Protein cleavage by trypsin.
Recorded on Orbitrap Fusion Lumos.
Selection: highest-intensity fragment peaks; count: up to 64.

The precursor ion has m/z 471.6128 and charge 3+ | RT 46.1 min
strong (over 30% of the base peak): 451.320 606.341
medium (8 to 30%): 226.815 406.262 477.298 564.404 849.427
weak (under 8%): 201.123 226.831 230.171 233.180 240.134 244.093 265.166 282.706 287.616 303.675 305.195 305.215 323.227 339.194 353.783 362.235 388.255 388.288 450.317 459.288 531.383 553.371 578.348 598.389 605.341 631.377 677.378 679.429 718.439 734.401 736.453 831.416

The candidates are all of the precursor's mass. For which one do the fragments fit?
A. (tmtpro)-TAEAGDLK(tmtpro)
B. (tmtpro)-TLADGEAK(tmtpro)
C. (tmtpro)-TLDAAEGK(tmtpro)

Answer: A ((tmtpro)-TAEAGDLK(tmtpro)).

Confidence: 99%
Labelled peaks: {"y1": 451.32, "b3": 606.34, "b6": 849.43, "b2": 477.30, "y2": 564.40, "b1": 406.26, "a3": 578.35, "b5": 734.40, "cleaved tag": 305.22, "internal-AGD": 244.09, "b4": 677.38, "y2^2": 282.71, "b2-H2O": 459.29, "y4": 736.45, "y3": 679.43, "b6-H2O": 831.42, "y4-H2O": 718.44}